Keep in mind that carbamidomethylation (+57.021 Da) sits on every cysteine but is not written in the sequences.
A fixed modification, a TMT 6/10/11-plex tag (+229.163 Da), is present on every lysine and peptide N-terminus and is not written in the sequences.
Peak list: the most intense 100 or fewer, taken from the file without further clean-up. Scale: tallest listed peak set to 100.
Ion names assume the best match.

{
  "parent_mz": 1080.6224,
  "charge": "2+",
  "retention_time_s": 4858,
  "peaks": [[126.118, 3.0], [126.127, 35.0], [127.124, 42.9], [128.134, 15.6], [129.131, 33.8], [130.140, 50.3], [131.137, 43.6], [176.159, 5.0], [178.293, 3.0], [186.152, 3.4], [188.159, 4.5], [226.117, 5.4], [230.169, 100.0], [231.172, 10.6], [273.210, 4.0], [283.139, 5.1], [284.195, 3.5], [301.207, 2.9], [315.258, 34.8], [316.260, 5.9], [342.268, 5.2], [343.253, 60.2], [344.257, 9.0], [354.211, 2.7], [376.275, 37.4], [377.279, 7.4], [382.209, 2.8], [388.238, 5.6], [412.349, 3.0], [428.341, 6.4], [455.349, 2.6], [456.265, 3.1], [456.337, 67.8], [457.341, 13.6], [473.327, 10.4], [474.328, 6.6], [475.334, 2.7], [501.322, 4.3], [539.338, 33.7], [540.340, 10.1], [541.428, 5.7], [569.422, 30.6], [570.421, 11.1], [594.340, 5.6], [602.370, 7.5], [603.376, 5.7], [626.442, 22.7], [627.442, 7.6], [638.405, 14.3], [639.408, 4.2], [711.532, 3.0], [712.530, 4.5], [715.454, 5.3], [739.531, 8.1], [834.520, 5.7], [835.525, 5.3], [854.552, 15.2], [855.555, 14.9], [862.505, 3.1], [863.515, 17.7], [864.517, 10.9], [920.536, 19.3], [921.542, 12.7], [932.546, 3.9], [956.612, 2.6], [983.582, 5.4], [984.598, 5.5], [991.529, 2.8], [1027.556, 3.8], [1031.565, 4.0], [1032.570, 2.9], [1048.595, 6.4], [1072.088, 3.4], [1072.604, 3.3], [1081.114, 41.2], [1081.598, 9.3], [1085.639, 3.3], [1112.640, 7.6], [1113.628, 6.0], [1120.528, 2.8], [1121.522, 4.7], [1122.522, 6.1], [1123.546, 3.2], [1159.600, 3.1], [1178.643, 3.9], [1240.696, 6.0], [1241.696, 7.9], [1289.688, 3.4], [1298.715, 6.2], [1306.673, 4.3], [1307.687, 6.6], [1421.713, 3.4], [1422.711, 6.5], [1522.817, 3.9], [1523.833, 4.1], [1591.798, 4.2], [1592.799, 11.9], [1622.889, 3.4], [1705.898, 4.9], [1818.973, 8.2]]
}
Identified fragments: 376.275 is y1; 539.338 is y2; 638.405 is y3; 863.515 is y5; 920.536 is y6; 1048.595 is y7; 1306.673 is y9; 1421.713 is y10; 1591.798 is y12; 343.253 is b1; 456.337 is b2; 569.422 is b3; 626.442 is b4; 739.531 is b5; 854.552 is b6; 1112.640 is b8; 1240.696 is b9; 1522.817 is b12; 1031.565 is y7-NH3; 315.258 is a1; 428.341 is a2; 541.428 is a3; 711.532 is a5; 226.117 is internal-PQ; 283.139 is internal-QGP; 284.195 is internal-LIG; 382.209 is internal-GPQV; 230.169 is cleaved tag; 126.118 is reporter ion; 126.127 is reporter ion; 127.124 is reporter ion; 128.134 is reporter ion; 129.131 is reporter ion; 130.140 is reporter ion; 131.137 is reporter ion; 231.172 is cleaved tag iso1; 316.260 is a1 iso1; 344.257 is b1 iso1; 377.279 is y1 iso1; 457.341 is b2 iso1; 540.340 is y2 iso1; 570.421 is b3 iso1; 627.442 is b4 iso1; 639.408 is y3 iso1; 855.555 is b6 iso1; 864.517 is y5 iso1; 921.542 is y6 iso1; 1032.570 is y7-NH3 iso1; 1241.696 is b9 iso1; 1307.687 is y9 iso1; 1523.833 is b12 iso1
Assignment: ILIGIDEEQGPQVYK, probability 99%
Mods: only the fixed ones
Monoisotopic mass: 2159.2244 Da
Observed mass: 2159.230 Da
Peptide ends: one end was not made by the enzyme
Residues the ladder does not order: P11-Q12

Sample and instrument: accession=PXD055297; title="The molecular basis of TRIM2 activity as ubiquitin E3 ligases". Species listed for the study: Homo sapiens and Mus musculus. The sample: method: TMT isobaric labelling, high pH reversed-phase fractionation, nanoLC-MS/MS DDA; fraction: fraction 3. Digestion protease: trypsin. Fragmented by HCD.